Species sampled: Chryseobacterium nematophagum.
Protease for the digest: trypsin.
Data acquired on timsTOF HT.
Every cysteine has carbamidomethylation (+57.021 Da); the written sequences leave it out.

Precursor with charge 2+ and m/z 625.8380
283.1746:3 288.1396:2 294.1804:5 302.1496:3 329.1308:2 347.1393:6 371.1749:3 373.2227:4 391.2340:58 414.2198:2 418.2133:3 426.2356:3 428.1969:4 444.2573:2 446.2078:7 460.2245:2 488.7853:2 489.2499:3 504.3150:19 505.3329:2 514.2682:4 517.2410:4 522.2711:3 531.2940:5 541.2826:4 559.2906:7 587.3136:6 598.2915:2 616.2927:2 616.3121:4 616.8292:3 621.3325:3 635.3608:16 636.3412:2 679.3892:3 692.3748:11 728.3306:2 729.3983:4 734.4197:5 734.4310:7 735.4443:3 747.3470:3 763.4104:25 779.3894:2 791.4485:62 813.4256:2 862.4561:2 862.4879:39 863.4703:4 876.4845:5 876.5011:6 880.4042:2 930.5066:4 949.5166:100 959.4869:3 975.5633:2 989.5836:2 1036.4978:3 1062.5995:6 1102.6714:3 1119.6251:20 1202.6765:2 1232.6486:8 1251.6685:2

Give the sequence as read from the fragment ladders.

Precursor m/z 625.8380 at 2+ works out to 1249.661 Da neutral mass.

Start at 19.018 (water plus a proton) and follow the y series from the C-terminus:
y2 294.1804: +275.1626 = possibly F + K
y3 391.2340: +97.0536 = P
y4 504.3150: +113.0810 = L/I
y5 635.3608: +131.0458 = M
y6 734.4310: +99.0702 = V
y7 791.4485: +57.0175 = G
y8 862.4879: +71.0394 = A
y9 949.5166: +87.0287 = S
y10 1062.5995: +113.0829 = L/I
y11 1119.6251: +57.0256 = G
Delta (MH+ - last y): 131.04 = M

b series, read from the N-terminus, beginning at a proton (1.007):
b(n) 302.1496: +301.1423 = a gap, not read here
b(n) 460.2245: +158.0749 = possibly A + S, or G + T
b(n) 517.2410: +57.0165 = G
b(n) 616.3121: +99.0711 = V
b(n) 747.3470: +131.0349 = M

Combined: MGLSAGVMLP(275.1626 Da). These steps give only the mass of each gap. Any L could be I.

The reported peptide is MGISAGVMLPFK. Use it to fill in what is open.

- FK: calculated 275.163, observed 275.1626
The whole peptide comes to 1249.656 Da, against 1249.661 measured.

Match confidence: 0.99
Annotation: 288.1396 GVM internal | 294.1804 y2 | 302.1496 b3 | 371.1749 b4-H2O | 373.2227 y3-H2O | 391.2340 y3 | 460.2245 b5 | 489.2499 a6 | 504.3150 y4 | 517.2410 b6 | 598.2915 b7-H2O | 616.3121 b7 | 616.8292 precursor-H2O²⁺ | 635.3608 y5 | 734.4310 y6 | 747.3470 b8 | 791.4485 y7 | 862.4879 y8 | 949.5166 y9 | 1062.5995 y10 | 1119.6251 y11